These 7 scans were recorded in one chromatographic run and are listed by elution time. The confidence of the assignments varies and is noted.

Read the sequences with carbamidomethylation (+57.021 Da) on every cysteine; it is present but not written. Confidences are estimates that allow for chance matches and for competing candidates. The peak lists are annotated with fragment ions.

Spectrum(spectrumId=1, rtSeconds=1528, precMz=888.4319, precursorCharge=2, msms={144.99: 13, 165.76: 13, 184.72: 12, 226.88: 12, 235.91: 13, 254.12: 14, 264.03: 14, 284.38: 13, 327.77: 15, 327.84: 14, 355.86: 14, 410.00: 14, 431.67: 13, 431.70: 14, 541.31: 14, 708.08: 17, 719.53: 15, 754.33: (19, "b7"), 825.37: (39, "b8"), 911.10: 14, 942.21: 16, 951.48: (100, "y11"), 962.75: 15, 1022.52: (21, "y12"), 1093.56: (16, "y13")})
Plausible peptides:
* APEQEQAAPGPAAGGEAPK (low, 60%)
* anything else (low, 40%)
Precursor neutral mass: 1774.849 Da

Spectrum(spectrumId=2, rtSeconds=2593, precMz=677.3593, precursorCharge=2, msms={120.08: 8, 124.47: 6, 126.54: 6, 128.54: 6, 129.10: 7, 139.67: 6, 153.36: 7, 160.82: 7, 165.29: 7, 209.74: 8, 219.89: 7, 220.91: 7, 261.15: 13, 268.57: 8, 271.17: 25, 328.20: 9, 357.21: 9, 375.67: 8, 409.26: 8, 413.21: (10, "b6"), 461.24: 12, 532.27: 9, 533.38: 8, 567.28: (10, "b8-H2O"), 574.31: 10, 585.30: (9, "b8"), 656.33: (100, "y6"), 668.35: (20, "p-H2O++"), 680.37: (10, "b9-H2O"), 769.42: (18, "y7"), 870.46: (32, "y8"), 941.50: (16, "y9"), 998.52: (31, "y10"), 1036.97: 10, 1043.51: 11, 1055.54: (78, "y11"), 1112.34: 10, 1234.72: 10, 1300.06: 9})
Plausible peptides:
* AGGIGGATIPESAPR (high, 90%)
Formula: C57H96N18O20
Calculated monoisotopic mass: 1352.7048 Da
Protein's organism: Homo sapiens
Precursor neutral mass: 1352.704 Da

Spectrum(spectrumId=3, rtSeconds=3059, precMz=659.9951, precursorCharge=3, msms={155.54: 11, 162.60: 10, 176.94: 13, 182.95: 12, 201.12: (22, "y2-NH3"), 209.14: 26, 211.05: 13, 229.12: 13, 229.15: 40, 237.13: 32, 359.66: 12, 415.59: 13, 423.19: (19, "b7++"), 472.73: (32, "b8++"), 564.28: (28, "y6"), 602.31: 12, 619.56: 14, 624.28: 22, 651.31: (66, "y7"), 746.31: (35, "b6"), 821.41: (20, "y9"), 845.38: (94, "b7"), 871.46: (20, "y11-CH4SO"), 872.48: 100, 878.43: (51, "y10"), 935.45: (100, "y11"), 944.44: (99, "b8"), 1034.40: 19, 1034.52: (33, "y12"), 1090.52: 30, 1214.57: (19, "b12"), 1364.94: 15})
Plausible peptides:
* (ac)-SNKCDVVVVGGGISGM(ox)AAAK (high, 90%)
Formula: C81H140N24O29S2
Calculated monoisotopic mass: 1976.9659 Da
Protein's organism: Homo sapiens
Precursor neutral mass: 1976.963 Da

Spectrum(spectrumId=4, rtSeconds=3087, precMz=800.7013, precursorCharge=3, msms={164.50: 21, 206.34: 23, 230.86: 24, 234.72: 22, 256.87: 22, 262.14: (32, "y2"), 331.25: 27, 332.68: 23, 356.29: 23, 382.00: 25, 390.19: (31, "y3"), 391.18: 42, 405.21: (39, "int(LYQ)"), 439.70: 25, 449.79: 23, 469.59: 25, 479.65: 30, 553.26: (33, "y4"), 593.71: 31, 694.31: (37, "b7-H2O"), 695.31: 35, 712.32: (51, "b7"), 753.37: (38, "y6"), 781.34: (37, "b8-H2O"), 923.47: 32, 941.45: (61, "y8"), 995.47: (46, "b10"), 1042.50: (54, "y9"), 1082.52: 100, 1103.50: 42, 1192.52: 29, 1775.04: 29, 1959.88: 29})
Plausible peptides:
* QGSPDQVSPVSEM(ox)TSTSLYQDK (high, 90%)
Formula: C99H158N26O41S
Calculated monoisotopic mass: 2399.0798 Da
Protein's organism: Homo sapiens
Precursor neutral mass: 2399.082 Da

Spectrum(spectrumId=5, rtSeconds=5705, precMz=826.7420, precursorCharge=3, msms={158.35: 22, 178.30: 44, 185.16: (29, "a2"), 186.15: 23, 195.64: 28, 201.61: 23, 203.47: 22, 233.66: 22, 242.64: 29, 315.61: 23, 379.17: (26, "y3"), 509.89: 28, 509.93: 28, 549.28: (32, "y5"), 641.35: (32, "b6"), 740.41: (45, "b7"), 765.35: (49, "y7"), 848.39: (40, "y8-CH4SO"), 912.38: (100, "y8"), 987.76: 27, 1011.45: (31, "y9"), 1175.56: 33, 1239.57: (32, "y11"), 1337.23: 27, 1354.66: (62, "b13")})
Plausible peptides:
* LVEEGIVSPSDLDLVM(ox)SEGLGM(ox)R (high, 90%)
Formula: C104H176N26O39S2
Calculated monoisotopic mass: 2477.2029 Da
Protein's organism: Homo sapiens
Precursor neutral mass: 2477.204 Da

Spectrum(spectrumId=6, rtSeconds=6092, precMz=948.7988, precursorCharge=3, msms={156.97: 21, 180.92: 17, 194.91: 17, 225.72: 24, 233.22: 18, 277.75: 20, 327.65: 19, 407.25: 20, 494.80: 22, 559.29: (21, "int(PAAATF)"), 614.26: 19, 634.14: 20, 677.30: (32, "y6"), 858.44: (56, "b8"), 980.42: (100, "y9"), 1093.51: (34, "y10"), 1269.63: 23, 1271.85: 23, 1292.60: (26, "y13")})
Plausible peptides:
* WLPAAATFPVQDPASGAALGM(ox)VADCGVR (low, 60%)
* anything else (low, 40%)
Precursor neutral mass: 2843.375 Da

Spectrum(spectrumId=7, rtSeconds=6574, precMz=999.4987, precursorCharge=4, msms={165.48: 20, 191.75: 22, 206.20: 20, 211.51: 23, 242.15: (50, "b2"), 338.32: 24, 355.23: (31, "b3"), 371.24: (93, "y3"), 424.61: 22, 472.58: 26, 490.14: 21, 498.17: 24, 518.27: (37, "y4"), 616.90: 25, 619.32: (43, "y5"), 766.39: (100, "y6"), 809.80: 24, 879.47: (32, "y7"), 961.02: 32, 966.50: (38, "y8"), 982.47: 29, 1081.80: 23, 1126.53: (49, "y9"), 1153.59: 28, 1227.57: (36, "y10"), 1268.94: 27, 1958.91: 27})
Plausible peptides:
* IQLVTSTPHELSISISNVALADEGEYTCSIFTM(ox)PVR (high, 90%)
Formula: C174H280N44O59S2
Calculated monoisotopic mass: 3993.9704 Da
Protein's organism: Homo sapiens
Precursor neutral mass: 3993.966 Da

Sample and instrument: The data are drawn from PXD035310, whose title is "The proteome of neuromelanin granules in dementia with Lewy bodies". Sample from Homo sapiens. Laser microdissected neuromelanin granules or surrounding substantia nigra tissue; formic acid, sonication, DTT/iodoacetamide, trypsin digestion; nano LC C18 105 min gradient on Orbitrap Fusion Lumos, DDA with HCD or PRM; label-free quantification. Protein digestion was performed with trypsin. The fragmentation method was HCD, and the measurements were made on Orbitrap Fusion Lumos.